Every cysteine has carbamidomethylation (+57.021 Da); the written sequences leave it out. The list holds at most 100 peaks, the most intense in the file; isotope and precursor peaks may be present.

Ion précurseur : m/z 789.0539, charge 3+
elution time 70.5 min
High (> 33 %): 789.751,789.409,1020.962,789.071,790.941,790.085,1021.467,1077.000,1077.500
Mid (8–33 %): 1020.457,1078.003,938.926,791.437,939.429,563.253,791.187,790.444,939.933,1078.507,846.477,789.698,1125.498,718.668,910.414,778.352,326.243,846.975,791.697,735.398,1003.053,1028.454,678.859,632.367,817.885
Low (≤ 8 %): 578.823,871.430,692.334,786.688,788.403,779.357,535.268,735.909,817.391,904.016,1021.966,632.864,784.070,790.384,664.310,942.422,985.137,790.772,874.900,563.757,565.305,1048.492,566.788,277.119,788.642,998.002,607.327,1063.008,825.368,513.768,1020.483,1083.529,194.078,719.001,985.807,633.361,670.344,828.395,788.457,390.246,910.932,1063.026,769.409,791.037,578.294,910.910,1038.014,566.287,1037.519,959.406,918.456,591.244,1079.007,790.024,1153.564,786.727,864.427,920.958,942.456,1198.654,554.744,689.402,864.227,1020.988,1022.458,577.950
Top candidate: VLLYGADLDADHPGFTDQVYR
Probability: 90%
Runners-up: none in contention
Mods: none | Chemical formula: C107H157N27O34 | Calculated mass: 2364.1386 Da | Bond coverage: 7 of 20 | Observed mass: 2364.140 Da | Order not fixed by the main ion series: V1-L2, L8-D17, Q18-R21
Fragment assignments:
b3	326.24
y4	565.31
y14++	817.39
y14++ M+1	817.89
y15++	874.90
y16++	910.41
y16++ M+1	910.91
y17++	938.93
y17++ M+1	939.43
y17++ M+2	939.93
y18++	1020.46
y18++ M+1	1020.96
y18++ M+2	1021.47
y18++ M+3	1021.97
y19++	1077.00
y19++ M+1	1077.50
y19++ M+2	1078.00
y19++ M+3	1078.51

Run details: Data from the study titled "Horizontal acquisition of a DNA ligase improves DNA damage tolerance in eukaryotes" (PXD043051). Source species: Adineta vaga. The sample: material: whole animal soluble protein extract. For digestion, trypsin was used. The experiment used timsTOF Pro as its mass spectrometer.